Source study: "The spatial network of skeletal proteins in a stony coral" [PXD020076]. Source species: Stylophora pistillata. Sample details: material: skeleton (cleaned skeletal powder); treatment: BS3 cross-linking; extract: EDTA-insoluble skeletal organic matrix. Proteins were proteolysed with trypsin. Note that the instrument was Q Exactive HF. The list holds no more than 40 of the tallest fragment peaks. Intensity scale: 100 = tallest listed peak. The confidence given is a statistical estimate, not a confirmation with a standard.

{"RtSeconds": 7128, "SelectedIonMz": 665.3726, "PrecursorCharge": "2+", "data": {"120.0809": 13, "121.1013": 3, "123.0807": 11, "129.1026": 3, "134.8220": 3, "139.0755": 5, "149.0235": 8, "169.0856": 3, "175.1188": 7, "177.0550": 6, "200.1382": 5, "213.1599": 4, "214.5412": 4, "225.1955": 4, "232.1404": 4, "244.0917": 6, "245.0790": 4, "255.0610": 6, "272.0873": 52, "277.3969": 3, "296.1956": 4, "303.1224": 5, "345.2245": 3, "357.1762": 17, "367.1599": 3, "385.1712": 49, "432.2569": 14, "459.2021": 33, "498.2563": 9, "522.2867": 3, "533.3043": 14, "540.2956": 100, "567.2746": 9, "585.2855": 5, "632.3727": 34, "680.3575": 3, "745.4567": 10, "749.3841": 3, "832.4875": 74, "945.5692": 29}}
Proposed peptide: (fo)-NELISIVTSLGR [85%]
Theoretical neutral mass: 1328.7300 Da; Precursor error: +0.5 ppm; Intensity explained: 61%; Bond coverage: 10 of 11; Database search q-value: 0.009; From protein: Hemicentin-1 (HMCN1, A0A2B4SKM3); Location: 704-715; Species: Stylophora pistillata; Measured neutral mass: 1328.731 Da; Order not fixed by the main ion series: N1-E2
Interpreted peaks: y8 832.49 | b2 272.09 | b3 385.17 | y6 632.37 | y9 945.57 | a3 357.18 | y5 533.30 | y4 432.26 | y7 745.46 | b4 498.26 | b5-H2O 567.27 | y1 175.12 | b2-NH3 255.06 | a2 244.09 | b5 585.29 | y2 232.14 | int. IV 213.16 | b3-H2O 367.16 | b6-H2O 680.36 | y3 345.22